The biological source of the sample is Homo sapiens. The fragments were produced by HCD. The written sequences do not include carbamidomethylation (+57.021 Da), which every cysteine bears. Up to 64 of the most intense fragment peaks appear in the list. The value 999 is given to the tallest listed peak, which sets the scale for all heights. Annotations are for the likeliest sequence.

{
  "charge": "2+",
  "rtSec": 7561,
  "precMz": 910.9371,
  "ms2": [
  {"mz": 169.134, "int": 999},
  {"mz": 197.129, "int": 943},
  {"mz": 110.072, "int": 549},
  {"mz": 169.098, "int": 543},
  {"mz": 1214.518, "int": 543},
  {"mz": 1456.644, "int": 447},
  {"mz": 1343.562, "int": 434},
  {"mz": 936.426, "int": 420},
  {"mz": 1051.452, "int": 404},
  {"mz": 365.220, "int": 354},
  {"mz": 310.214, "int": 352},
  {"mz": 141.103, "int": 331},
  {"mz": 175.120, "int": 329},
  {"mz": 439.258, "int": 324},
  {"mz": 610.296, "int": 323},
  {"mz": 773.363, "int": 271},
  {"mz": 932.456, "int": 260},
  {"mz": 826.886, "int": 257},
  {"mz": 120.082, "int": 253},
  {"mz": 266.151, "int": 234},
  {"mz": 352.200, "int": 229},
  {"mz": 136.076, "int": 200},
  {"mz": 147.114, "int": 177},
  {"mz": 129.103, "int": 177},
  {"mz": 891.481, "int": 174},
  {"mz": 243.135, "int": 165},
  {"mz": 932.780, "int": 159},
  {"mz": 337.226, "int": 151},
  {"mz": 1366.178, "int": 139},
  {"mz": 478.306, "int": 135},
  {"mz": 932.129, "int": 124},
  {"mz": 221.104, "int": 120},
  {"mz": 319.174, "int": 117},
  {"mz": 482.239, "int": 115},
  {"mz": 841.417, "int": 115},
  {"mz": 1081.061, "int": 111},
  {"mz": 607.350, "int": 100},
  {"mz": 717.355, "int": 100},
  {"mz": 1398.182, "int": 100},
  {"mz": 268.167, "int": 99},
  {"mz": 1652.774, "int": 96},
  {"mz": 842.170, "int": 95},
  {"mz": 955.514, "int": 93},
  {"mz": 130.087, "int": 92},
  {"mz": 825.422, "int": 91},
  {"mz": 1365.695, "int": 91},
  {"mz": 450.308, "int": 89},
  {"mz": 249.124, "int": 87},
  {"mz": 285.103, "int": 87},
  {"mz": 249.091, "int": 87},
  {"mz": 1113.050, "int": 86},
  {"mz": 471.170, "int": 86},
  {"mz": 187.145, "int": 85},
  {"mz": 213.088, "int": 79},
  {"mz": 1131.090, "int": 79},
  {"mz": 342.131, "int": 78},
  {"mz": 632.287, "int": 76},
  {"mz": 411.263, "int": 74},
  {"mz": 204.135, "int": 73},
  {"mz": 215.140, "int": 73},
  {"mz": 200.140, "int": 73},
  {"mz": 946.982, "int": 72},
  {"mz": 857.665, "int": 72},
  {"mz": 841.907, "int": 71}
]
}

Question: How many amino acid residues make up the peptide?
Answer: 16 residues long.

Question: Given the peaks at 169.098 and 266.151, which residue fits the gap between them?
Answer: That is a gap of 97.053, so it matches proline (P) (residue mass 97.053).

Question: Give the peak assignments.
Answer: y1+ at 175.120 | y3+ at 319.174 | y4+ at 482.239 | y6+ at 610.296 | y7+ at 773.363 | y8+ at 936.426 | y9+ at 1051.452 | y10+ at 1214.518 | y11+ at 1343.562 | y12+ at 1456.644 | y14+ at 1652.774 | y14++ at 826.886 | b2+ at 169.098 | b3+ at 266.151 | b4+ at 365.220 | b5+ at 478.306 | b6+ at 607.350 | a2+ at 141.103 | a4+ at 337.226 | a5+ at 450.308 | int PV-CO at 169.134 | int PV at 197.129 | int LE-CO at 215.140 | int LE at 243.135 | int APV at 268.167 | int PVL at 310.214 | int PVLE at 439.258 | Y immonium at 136.076

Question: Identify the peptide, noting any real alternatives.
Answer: PAPVLEYDYYGAYGSR 99%

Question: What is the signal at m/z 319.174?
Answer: The peak at m/z 319.174 comes from y3+, that is, the last 3 residues (GSR), charge 1+.

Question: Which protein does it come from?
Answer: Sarcosine dehydrogenase, mitochondrial (SARDH, Q9UL12), residues 516 to 531.

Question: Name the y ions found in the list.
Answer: y1, y3, y4, y6, y7, y8, y9, y10, y11, y12 and y14.